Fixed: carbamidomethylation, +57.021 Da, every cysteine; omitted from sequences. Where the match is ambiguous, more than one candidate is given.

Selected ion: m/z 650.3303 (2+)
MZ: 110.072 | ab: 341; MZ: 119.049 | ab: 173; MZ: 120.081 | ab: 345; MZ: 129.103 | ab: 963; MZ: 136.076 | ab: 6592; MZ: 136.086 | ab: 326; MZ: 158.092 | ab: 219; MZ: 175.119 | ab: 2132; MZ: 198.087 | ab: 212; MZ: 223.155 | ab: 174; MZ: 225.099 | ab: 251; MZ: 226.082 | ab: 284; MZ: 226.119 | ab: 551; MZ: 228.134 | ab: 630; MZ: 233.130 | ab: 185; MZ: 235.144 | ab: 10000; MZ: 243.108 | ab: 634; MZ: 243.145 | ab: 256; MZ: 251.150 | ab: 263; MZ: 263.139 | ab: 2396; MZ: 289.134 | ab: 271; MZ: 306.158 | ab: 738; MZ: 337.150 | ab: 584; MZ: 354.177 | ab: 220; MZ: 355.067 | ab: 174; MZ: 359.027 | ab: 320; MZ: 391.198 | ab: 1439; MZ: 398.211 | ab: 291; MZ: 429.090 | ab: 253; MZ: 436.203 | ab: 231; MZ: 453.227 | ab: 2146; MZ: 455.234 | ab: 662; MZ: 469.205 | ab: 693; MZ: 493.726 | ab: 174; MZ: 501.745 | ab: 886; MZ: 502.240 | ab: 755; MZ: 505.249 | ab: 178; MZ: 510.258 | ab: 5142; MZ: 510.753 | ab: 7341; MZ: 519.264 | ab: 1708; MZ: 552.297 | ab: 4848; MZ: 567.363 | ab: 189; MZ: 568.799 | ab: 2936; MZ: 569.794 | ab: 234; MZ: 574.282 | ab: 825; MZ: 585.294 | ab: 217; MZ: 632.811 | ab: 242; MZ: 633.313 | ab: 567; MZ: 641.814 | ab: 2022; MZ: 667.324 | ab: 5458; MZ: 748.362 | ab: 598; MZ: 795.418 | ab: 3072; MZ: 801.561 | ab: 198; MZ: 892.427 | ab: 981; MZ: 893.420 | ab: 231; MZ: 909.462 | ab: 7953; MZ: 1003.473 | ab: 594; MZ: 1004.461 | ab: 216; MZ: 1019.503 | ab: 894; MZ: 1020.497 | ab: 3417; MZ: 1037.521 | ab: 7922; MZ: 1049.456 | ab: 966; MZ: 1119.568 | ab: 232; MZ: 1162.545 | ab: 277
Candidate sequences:
  YVQNKDVFMR (0.99)
From protein: Cullin-5 (CUL5, Q93034); Protein positions: 443-452; Observed mass: 1298.646 Da
Fragment ions: 175.119 y1, 306.158 y2, 453.227 y3, 552.297 y4, 667.324 y5, 795.418 y6, 398.211 y6++, 909.462 y7, 455.234 y7++, 1037.521 y8, 519.264 y8++, 568.799 y9++, 263.139 b2, 391.198 b3, 748.362 b6, 158.092 y1-NH3, 289.134 y2-NH3, 436.203 y3-NH3, 892.427 y7-NH3, 1019.503 y8-H2O, 1020.497 y8-NH3, 510.258 y8-H2O++, 510.753 y8-NH3++, 1119.568 y9-NH3, 235.144 a2, 641.814 p-NH3++, 228.134 internal VQ, 243.108 internal QN, 243.145 internal NK, 120.081 immonium F, 136.076 immonium Y

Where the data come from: The specimen is from Homo sapiens. Protease: trypsin. Fragmentation = HCD.